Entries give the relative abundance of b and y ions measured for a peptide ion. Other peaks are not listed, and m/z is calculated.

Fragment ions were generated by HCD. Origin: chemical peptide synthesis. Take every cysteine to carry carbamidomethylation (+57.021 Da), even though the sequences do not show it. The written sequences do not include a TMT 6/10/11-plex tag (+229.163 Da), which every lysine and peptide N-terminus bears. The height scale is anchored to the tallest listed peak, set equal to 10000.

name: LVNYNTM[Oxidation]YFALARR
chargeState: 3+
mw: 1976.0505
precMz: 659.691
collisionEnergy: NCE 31
data:
- {mz: 343.254, intensity: 10000, ann: "b1+"}
- {mz: 442.323, intensity: 6665, ann: "b2+"}
- {mz: 448.759, intensity: 3333, ann: "y7++"}
- {mz: 556.366, intensity: 10000, ann: "b3+"}
- {mz: 719.429, intensity: 6665, ann: "b4+"}
- {mz: 833.472, intensity: 6665, ann: "b5+"}

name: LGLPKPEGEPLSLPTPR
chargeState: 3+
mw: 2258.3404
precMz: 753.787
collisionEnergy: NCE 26
data:
- {mz: 175.119, intensity: 2000, ann: "y1+"}
- {mz: 272.172, intensity: 1333, ann: "y2+"}
- {mz: 343.254, intensity: 2666, ann: "b1+"}
- {mz: 400.276, intensity: 3333, ann: "b2+"}
- {mz: 470.272, intensity: 2000, ann: "y4+"}
- {mz: 484.339, intensity: 7334, ann: "b5++"}
- {mz: 513.360, intensity: 5332, ann: "b3+"}
- {mz: 597.387, intensity: 4666, ann: "b7++"}
- {mz: 625.897, intensity: 667, ann: "b8++"}
- {mz: 670.388, intensity: 667, ann: "y6+"}
- {mz: 690.419, intensity: 9331, ann: "b9++"}
- {mz: 795.487, intensity: 2000, ann: "b11++"}
- {mz: 839.003, intensity: 2666, ann: "b12++"}
- {mz: 874.001, intensity: 10000, ann: "y14++"}
- {mz: 880.525, intensity: 7998, ann: "y8+"}
- {mz: 895.545, intensity: 3333, ann: "b13++"}
- {mz: 959.054, intensity: 3999, ann: "y16++"}
- {mz: 994.595, intensity: 1333, ann: "b15++"}
- {mz: 1009.568, intensity: 667, ann: "y9+"}
- {mz: 1066.589, intensity: 3333, ann: "y10+"}
- {mz: 1292.684, intensity: 7334, ann: "y12+"}

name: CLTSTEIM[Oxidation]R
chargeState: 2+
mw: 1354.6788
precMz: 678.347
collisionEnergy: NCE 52
data:
- {mz: 175.119, intensity: 8101, ann: "y1+"}
- {mz: 390.201, intensity: 10000, ann: "b1+"}
- {mz: 503.285, intensity: 3000, ann: "b2+"}
- {mz: 604.333, intensity: 2000, ann: "b3+"}
- {mz: 691.365, intensity: 1400, ann: "b4+"}
- {mz: 792.412, intensity: 700, ann: "b5+"}
- {mz: 921.455, intensity: 400, ann: "b6+"}